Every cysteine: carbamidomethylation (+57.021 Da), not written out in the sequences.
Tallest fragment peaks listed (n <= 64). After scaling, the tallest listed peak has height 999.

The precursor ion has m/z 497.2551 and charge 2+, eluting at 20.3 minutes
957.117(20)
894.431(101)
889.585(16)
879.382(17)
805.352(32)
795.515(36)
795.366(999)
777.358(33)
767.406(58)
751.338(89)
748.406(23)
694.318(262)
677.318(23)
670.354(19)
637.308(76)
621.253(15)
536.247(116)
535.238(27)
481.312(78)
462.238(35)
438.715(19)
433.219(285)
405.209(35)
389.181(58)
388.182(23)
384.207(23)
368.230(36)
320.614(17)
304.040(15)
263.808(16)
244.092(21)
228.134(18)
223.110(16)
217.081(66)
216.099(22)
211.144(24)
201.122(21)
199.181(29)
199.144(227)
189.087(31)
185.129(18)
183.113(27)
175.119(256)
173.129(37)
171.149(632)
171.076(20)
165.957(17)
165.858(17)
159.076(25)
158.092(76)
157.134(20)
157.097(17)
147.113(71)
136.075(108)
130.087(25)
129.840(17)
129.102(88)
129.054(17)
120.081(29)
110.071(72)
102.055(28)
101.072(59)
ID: VVTGTMTER [very strong]
Chemical formula: C40H72N12O15S
Error: -0.4 ppm
Explained intensity: 63%
Bonds covered: 6 of 8
Assignments: Imm-E (102.055) | y1-NH3 (158.092) | TG internal (159.076) | a2 (171.149) | VT-CO internal (173.129) | y1 (175.119) | VT-H2O internal (183.113) | b2 (199.144) | VT internal (201.122) | y3-NH3 (388.182) | y7-H2O^2+ (389.181) | y3 (405.209) | y8-H2O^2+ (438.715) | y4 (536.247) | y6 (694.318) | y7-H2O (777.358) | y7 (795.366) | y8 (894.431)

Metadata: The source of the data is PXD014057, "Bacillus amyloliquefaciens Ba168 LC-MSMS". Sample origin: Bacillus amyloliquefaciens. Culture supernatant proteins precipitated with ammonium sulfate, FASP digestion with trypsin, C18 desalting; nanoLC-MS/MS on C18 (60 min gradient) with Q Exactive, positive mode, data-dependent top10 HCD. Sample conditions: strain: Ba168 (CGMCC 6462); material: culture supernatant proteins; medium: inorganic nitrogen medium (glucose, ammonium sulfate); time: 72 h; extract: ammonium sulfate precipitate, tryptic digest. The digestion used trypsin. The mass spectrometer was Q Exactive.